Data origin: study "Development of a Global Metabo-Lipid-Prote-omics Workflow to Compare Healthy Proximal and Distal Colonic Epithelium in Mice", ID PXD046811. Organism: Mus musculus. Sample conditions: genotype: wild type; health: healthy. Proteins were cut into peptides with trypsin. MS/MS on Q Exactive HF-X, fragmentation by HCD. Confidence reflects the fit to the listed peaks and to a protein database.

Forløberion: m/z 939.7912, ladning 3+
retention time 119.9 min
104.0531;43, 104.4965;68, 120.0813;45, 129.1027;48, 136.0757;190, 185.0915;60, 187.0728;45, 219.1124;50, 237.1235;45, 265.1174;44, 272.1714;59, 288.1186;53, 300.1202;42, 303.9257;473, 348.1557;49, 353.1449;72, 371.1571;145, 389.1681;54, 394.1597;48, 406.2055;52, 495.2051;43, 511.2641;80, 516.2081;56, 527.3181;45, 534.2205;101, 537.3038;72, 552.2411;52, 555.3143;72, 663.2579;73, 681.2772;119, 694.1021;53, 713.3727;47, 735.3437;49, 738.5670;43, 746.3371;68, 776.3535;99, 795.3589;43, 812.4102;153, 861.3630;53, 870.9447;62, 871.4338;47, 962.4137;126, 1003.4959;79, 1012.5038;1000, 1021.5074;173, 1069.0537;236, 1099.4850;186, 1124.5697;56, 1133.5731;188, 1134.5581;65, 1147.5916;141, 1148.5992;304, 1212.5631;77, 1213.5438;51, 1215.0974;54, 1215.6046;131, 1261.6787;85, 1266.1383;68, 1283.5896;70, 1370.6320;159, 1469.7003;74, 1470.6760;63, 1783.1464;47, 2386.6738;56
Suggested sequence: ADTTYELPSVSALVSALHTDWC[Carbamidomethyl]QPR [99%]
PTMs: carbamidomethylation on C22 | Elemental formula: C123H189N33O41S | Explained intensity: 59% | Backbone bonds with an ion: 16 of 24 | Protein match: Afamin (Afm, O89020) | Position in protein: 515-539 | Species: Mus musculus | Precursor neutral mass: 2816.352 Da | Residues whose order the peaks leave open: A1-D2, P8-V10, S11-L13, W21-Q23, P24-R25
Marked peaks:
- y2 +PR, 272.1714
- y5 +WC[Carbamidomethyl]Q, 746.3371
- y6 +D, 861.3630
- y7 +T, 962.4137
- y8 +H, 1099.4850
- y9 +L, 1212.5631
- y10 +A, 1283.5896
- y11 +S, 1370.6320
- y12 +V, 1469.7003
- y12²⁺, 735.3437
- y15²⁺ +SAL, 870.9447
- y18²⁺ +PSV, 1012.5038
- y19²⁺ +L, 1069.0537
- y20²⁺ +E, 1133.5731
- y21²⁺ +Y, 1215.0974
- b2 +AD, 187.0728
- b3 +T, 288.1186
- b4 +T, 389.1681
- b6 +YE, 681.2772
- y18-H2O²⁺, 1003.4959
- y20-H2O²⁺, 1124.5697
- b4-H2O, 371.1571
- b5-H2O, 534.2205
- b6-H2O, 663.2579
- b7-H2O, 776.3535
- int PS, 185.0915
- int TY-CO, 237.1235
- int TY, 265.1174
- int TYE, 394.1597
- int PSVSAL, 555.3143
- immonium Y, 136.0757
- y21²⁺ 13C, 1215.6046